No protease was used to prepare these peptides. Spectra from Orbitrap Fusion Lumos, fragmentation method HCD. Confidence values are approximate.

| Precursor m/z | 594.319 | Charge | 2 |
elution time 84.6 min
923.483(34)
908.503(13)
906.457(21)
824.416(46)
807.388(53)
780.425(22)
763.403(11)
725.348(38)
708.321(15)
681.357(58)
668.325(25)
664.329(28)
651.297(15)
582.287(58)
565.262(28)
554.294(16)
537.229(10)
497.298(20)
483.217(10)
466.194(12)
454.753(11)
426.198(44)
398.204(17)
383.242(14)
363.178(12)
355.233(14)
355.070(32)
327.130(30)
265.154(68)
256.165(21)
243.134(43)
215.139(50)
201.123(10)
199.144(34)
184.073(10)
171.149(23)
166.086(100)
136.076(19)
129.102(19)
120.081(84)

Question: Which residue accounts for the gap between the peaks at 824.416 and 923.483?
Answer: The peaks are 99.067 apart, matching valine (V) with residue mass 99.068.

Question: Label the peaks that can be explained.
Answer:
y1: 166.086
y2: 265.154
b2: 243.134
b6: 668.325
b7: 725.348
b8: 824.416
b9: 923.483
b6-NH3: 651.297
b7-NH3: 708.321
b8-NH3: 807.388
b9-NH3: 906.457
a2: 215.139
VV-CO internal: 171.149
VV internal: 199.144
VGV internal: 256.165
PDN internal: 327.130
VGVV internal: 355.233
PDNV internal: 426.198
PDNVG internal: 483.217
PDNVGV internal: 582.287
immonium F: 120.081

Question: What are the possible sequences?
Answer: LEPDNVGVVVF, 0.99

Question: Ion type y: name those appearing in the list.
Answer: y1 and y2.